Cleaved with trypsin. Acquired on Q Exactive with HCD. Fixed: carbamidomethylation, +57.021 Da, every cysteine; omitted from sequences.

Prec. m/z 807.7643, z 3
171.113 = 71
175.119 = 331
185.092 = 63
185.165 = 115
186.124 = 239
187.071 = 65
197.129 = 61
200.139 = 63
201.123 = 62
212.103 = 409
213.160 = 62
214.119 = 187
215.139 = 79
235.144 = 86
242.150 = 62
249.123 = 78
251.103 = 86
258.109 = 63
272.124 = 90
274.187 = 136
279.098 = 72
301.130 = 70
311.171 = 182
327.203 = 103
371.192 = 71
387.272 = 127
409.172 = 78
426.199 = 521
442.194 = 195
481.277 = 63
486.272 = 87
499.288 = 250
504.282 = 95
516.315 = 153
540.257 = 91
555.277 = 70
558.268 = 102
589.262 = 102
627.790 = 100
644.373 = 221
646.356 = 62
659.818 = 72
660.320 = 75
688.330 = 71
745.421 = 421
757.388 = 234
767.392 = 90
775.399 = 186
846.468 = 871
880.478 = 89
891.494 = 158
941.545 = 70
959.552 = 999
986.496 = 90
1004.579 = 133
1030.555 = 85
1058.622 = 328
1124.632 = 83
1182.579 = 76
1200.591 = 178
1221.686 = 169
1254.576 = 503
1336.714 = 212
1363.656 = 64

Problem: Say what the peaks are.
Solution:
| m/z | ion |
|---|---|
| 959.552 | y8 |
| 846.468 | y7 |
| 426.199 | PNVD internal |
| 745.421 | y6 |
| 212.103 | PN internal |
| 175.119 | y1 |
| 1058.622 | y9 |
| 499.288 | y4-NH3 |
| 186.124 | NV-CO internal |
| 757.388 | b7-H2O |
| 644.373 | y5 |
| 1336.714 | y11 |
| 214.119 | NV internal |
| 775.399 | b7 |
| 311.171 | VPN internal |
| 1200.591 | b11 |
| 1221.686 | y10 |
| 516.315 | y4 |
| 274.187 | y2 |
| 387.272 | y3 |
| 185.165 | VL-CO internal |
| 589.262 | PNVDY internal |
| 504.282 | b4 |
| 272.124 | VN[+0.9840]G internal |
| 986.496 | b9 |
| 486.272 | b4-H2O |
| 251.103 | DY-CO internal |
| 215.139 | LT internal |
| 249.123 | a2 |
| 1182.579 | b11-H2O |
| 279.098 | DY internal |
| 371.192 | QEL internal |
| 688.330 | PNVDYV internal |
| 941.545 | y8-H2O |
| 1363.656 | b12 |
| 258.109 | QE internal |
| 213.160 | VL internal |
| 197.129 | VP internal |

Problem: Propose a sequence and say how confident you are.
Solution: EFKVN[+0.9840]GVPNVDYVLTTQELVR, probability 95%